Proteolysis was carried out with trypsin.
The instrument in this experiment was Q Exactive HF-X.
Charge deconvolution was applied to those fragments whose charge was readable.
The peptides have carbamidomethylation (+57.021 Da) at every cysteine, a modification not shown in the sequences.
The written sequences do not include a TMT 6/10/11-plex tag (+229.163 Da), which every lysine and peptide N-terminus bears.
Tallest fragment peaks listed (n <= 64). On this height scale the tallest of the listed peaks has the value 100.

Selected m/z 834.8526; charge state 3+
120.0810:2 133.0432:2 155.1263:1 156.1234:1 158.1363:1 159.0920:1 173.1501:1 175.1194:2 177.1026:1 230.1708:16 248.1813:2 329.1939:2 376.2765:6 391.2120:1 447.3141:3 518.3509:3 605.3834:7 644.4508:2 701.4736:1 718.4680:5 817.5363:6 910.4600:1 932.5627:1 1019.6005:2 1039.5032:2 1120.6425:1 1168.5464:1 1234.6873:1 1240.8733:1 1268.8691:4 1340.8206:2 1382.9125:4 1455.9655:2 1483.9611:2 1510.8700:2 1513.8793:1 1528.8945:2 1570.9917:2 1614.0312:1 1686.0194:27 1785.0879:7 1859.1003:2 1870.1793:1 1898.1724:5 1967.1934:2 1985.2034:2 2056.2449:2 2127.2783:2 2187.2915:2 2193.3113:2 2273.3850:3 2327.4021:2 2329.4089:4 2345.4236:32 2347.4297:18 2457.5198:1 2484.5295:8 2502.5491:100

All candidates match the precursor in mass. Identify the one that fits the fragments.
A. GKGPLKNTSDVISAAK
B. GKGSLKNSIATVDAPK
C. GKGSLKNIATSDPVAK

Which one? A, GKGPLKNTSDVISAAK.

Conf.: high
Fragment matches:
* 230.1708 = cleaved tag
* 376.2765 = y1
* 447.3141 = y2
* 518.3509 = y3
* 605.3834 = y4
* 644.4508 = b2
* 701.4736 = b3
* 718.4680 = y5
* 817.5363 = y6
* 932.5627 = y7
* 1019.6005 = y8
* 1120.6425 = y9
* 1234.6873 = y10
* 1240.8733 = a6
* 1268.8691 = b6
* 1382.9125 = b7
* 1455.9655 = a8
* 1483.9611 = b8
* 1570.9917 = b9
* 1686.0194 = b10
* 1785.0879 = b11
* 1859.1003 = y14
* 1870.1793 = a12
* 1898.1724 = b12
* 1967.1934 = b13-H2O
* 1985.2034 = b13
* 2056.2449 = b14
* 2127.2783 = b15
* 2502.5491 = parent